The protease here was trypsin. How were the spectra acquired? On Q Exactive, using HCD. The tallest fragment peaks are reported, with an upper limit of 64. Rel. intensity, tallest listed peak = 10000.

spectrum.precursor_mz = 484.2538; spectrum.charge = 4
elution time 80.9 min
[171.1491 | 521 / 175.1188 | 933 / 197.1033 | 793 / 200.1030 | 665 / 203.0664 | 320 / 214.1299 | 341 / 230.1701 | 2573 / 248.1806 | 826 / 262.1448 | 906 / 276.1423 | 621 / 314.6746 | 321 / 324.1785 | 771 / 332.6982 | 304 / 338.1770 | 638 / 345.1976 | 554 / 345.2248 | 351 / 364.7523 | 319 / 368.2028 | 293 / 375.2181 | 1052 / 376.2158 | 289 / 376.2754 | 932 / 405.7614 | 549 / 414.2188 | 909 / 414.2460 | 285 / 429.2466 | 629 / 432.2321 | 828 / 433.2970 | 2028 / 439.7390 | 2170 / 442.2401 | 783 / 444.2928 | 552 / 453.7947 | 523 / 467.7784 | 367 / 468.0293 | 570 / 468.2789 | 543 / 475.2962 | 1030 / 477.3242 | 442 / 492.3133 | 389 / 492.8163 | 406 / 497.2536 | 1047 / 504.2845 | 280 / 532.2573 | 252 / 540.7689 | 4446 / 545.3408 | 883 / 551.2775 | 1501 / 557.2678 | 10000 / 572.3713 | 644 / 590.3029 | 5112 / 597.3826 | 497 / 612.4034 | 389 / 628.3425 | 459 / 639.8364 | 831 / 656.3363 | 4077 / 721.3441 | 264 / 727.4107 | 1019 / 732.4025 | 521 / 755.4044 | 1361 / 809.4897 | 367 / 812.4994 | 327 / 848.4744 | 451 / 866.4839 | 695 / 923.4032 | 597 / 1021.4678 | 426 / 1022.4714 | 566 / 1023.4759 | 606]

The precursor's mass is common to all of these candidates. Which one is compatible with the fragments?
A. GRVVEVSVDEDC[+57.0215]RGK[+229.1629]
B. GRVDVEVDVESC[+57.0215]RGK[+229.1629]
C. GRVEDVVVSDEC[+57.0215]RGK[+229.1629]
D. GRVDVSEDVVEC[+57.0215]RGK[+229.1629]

GRVEDVVVSDEC[+57.0215]RGK[+229.1629], choice C. Ion types: b and y; matched: 6 for A, 8 for B, 13 for C and 5 for D.

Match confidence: 99%
Annotated peaks:
- b2-17, 197.10
- int(SD), 203.07
- b2, 214.13
- whole tag, 230.17
- y4^2+, 375.22
- y1, 376.28
- a4, 414.25
- y2, 433.30
- y5^2+, 439.74
- b4, 442.24
- y6^2+, 497.25
- y7-17^2+, 532.26
- y7^2+, 540.77
- b5, 557.27
- y3-17, 572.37
- y8^2+, 590.30
- a6, 628.34
- y9^2+, 639.84
- b6, 656.34
- a7, 727.41
- y4-17, 732.40
- b7, 755.40